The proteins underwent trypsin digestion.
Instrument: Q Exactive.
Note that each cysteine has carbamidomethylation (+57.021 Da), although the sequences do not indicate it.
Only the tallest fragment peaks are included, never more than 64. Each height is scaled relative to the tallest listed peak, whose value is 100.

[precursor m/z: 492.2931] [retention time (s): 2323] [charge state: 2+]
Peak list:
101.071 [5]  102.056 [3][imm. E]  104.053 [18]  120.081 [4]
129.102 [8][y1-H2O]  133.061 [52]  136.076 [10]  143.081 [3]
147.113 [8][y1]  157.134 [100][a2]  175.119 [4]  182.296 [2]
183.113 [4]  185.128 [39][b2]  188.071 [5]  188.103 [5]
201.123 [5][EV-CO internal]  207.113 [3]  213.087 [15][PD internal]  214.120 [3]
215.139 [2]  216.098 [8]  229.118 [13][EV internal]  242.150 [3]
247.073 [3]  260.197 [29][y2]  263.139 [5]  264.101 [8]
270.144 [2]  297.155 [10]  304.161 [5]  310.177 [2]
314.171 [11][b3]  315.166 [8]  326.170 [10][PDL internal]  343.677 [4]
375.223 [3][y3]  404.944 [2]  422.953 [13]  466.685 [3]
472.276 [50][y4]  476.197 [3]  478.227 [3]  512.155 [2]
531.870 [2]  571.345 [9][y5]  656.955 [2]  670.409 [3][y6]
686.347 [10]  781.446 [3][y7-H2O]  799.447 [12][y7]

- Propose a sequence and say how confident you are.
  AIEVVPDLK (confident)